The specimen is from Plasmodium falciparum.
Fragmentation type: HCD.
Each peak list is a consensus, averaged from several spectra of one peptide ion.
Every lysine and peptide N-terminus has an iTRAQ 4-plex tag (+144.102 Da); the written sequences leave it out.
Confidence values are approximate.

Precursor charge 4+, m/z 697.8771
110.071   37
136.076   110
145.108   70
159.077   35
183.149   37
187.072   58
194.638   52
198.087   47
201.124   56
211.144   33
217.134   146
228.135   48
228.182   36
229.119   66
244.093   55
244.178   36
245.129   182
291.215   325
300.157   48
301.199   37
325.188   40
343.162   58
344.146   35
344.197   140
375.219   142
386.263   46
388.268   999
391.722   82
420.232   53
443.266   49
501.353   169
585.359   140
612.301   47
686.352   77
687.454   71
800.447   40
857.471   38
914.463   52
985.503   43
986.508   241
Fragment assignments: 291.215 -> y1+, 388.268 -> y2+, 194.638 -> y2++, 501.353 -> y3+, 687.454 -> y5+, 244.178 -> b1+, 375.219 -> b2+, 585.359 -> b4+, 800.447 -> b6+, 857.471 -> b7+, 986.508 -> b8+, 159.077 -> internal TG, 183.149 -> internal PL-CO, 187.072 -> internal GE, 201.124 -> internal DI-CO, 211.144 -> internal PL, 217.134 -> internal PF-CO, 228.135 -> internal LN, 229.119 -> internal DI, 244.093 -> internal QD, 245.129 -> internal PF, 300.157 -> internal IDA, 325.188 -> internal PLN, 343.162 -> internal VQD, 344.146 -> internal DID, 344.197 -> internal PFV, 443.266 -> internal PFVV, 612.301 -> internal PLNTGE, 686.352 -> internal PFVVQD, 145.108 -> cleaved tag
Potential peptides: {"VMPLNTGEPFVVQDIDAMSVLPK": 0.90}
Elemental formula: C120[13C]6H206N28[15N]2O36S2
Calculated monoisotopic mass: 2787.4794 Da
Share of listed intensity explained: 87%
Stretches of unproven order: P3-L4, N5-T6, P9-M18, S19-V20